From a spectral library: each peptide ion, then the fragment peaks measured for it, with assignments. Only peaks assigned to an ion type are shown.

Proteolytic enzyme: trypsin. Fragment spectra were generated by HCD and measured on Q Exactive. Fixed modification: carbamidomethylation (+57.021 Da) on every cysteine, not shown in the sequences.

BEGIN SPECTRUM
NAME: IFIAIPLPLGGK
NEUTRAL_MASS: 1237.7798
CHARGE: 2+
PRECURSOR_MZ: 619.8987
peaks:
86.097 = 100 = immonium L/I
120.081 = 42 = immonium F
129.102 = 17 = y1-H2O
130.086 = 6 = y1-NH3
147.113 = 8 = y1
157.134 = 4 = int IA-CO
183.149 = 8 = int IP-CO
185.129 = 9 = int IA
211.144 = 9 = int IP
233.165 = 44 = a2
261.160 = 60 = b2
298.213 = 8 = int IAI
332.197 = 11 = int FIA
374.244 = 17 = b3
417.285 = 5 = a4
445.281 = 9 = b4
471.293 = 38 = y5
681.429 = 27 = y7
865.551 = 4 = b8
END SPECTRUM
How sure: near certain, 98%

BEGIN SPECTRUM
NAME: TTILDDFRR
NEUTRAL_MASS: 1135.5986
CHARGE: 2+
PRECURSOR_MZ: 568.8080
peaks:
86.097 = 100 = immonium L/I
112.087 = 13 = immonium R-NH3
120.081 = 14 = immonium F
175.108 = 21 = a2
175.119 = 49 = y1
185.092 = 17 = b2-H2O
187.144 = 9 = int TI-CO
203.103 = 28 = b2
215.139 = 4 = int TI
297.162 = 31 = y4^2+
298.176 = 19 = b3-H2O
316.187 = 4 = b3
354.675 = 5 = y5^2+
411.217 = 8 = y6^2+
467.760 = 11 = y7^2+
478.289 = 7 = y3
518.285 = 6 = y8^2+
559.802 = 5 = prec-H2O^2+
593.317 = 4 = y4
691.315 = 4 = y5-NH3
804.400 = 6 = y6-NH3
END SPECTRUM
How sure: near certain, 99%

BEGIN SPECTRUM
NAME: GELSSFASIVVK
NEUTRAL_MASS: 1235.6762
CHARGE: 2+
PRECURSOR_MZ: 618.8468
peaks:
86.097 = 100 = immonium L/I
102.055 = 11 = immonium E
120.081 = 29 = immonium F
129.102 = 25 = y1-H2O
130.086 = 10 = y1-NH3
147.113 = 17 = y1
159.077 = 24 = a2
173.129 = 8 = int LS-CO
183.113 = 4 = int LS-H2O
187.071 = 40 = b2
201.123 = 12 = int LS
207.113 = 6 = int SF-CO
235.108 = 4 = int SF
246.181 = 8 = y2
300.155 = 4 = b3
345.250 = 7 = y3
545.366 = 5 = y5
616.403 = 6 = y6
763.470 = 4 = y7
850.503 = 5 = y8
937.535 = 6 = y9
END SPECTRUM
How sure: near certain, 99%